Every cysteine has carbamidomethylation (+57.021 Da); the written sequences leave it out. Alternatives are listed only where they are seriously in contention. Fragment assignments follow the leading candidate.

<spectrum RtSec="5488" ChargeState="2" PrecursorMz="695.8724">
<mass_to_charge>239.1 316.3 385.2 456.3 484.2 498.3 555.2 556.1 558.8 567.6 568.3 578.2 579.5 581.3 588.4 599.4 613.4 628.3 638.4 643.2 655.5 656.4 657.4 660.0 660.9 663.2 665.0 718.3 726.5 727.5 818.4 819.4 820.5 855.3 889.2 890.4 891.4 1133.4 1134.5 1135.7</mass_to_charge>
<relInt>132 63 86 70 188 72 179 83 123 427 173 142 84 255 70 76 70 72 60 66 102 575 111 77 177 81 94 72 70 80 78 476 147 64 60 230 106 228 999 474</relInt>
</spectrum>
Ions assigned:
  385.2 y3 +TVR[Label:13C(6)15N(4)]
  498.3 y4 +L
  599.4 y5 +T
  656.4 y6 +G
  819.4 y7 +Y
  890.4 y8 +A
  1134.5 y10 +PF
  567.6 y10^2
  581.3 y5-H2O
  638.4 y6-H2O
  558.8 y10-H2O^2
  239.1 b2-H2O
  484.2 b4-NH3
  555.2 b5-NH3
  718.3 b6-NH3
  556.1 b5-NH3 13C
  657.4 y6 13C
  820.5 y7 13C
  891.4 y8 13C
  1135.7 y10 13C
Peptide call: QQPFAYGTLTVR[Label:13C(6)15N(4)]
Probability correct: 0.99
Lower-ranked matches: none
Chemical formula: C57[13C]6H97N13[15N]4O18; Backbone bonds with an ion: 7 of 11; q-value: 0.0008; Taxon: Homo sapiens; Neutral mass: 1389.730 Da; Order not shown by the fragments: P3-F4, T10-R12

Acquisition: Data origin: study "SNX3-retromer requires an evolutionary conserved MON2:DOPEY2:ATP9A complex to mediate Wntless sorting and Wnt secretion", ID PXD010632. Source organism: Homo sapiens. The sample: strain: RPE-1; material: cell lysate; extract: GFP nanotrap immunoprecipitation; silac channels: GFP (light), GFP-SNX3 (medium), GFP-SNX12 (heavy). The enzyme used for digestion was trypsin. Acquisition details: instrument LTQ Orbitrap Velos, fragmentation CID. Low-resolution MS/MS; allow 0.5 m/z on fragment masses.